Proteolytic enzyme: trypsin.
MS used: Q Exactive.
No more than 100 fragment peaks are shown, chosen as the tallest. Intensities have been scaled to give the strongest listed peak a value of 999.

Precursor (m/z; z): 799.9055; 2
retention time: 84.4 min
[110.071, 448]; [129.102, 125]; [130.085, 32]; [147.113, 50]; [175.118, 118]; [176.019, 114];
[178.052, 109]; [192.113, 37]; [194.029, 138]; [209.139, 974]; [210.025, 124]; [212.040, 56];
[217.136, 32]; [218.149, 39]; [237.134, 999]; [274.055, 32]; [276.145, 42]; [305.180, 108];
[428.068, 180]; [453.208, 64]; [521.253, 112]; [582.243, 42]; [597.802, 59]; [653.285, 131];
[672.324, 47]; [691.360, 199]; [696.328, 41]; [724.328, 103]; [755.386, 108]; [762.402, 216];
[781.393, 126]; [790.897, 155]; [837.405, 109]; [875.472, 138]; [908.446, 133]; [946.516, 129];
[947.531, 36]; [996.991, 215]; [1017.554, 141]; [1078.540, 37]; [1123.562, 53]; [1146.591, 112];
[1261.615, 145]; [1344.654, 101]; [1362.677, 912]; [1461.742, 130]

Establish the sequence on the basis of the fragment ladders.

The neutral mass of the precursor (m/z 799.9055, 2+) is 1597.796 Da.

y ladder from the C-terminus, baseline water + proton = 19.018:
y1 147.113: +128.095 = K
y2 218.149: +71.036 = A
y3 305.180: +87.031 = S
y5 521.253: +216.073 = a gap, perhaps D + T, or E + S
y7 691.360: +170.107 = a gap, perhaps A + V, or G + L/I
y8 762.402: +71.042 = A
y9 875.472: +113.070 = L/I
y10 946.516: +71.044 = A
y11 1017.554: +71.038 = A
y12 1146.591: +129.037 = E
y13 1261.615: +115.024 = D
y14 1362.677: +101.062 = T
y15 1461.742: +99.065 = V
From: last y ion; to: whole peptide (MH+); difference: 137.06 = H

b series, read from the N-terminus, beginning at a proton (1.007):
b2 237.134: +236.127 = a gap, perhaps H + V
b4 453.208: +216.074 = a gap, perhaps D + T, or E + S
b5 582.243: +129.035 = E
b6 653.285: +71.042 = A
b7 724.328: +71.043 = A
b8 837.405: +113.077 = L/I
b9 908.446: +71.041 = A
b11 1078.540: +170.094 = a gap, perhaps A + V, or G + L/I

That gives HVTDEAALA[gap 170.094][gap 216.073]SAK; these steps do not settle the rest. Leu and Ile weigh the same, so both are written L.

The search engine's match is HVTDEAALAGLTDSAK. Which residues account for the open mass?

Gap 170.094 -> GL (170.106)
Gap 216.073 -> TD (216.075)
Calculated mass 1597.795 Da; observed 1597.796 Da.

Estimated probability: 0.99
Explained peaks: y1 +K (147.113) | y2 +A (218.149) | y3 +S (305.180) | y5 +TD (521.253) | y7 +GL (691.360) | y8 +A (762.402) | y9 +L (875.472) | y10 +A (946.516) | y11 +A (1017.554) | y12 +E (1146.591) | y13 +D (1261.615) | y14 +T (1362.677) | y15 +V (1461.742) | b2 +HV (237.134) | b4 +TD (453.208) | b5 +E (582.243) | b6 +A (653.285) | b7 +A (724.328) | b8 +L (837.405) | b9 +A (908.446) | b11 +GL (1078.540) | y1-H2O (129.102) | y1-NH3 (130.085) | y14-H2O (1344.654) | a2 (209.139) | a7 (696.328) | parent-H2O 2+ (790.897) | immonium H (110.071)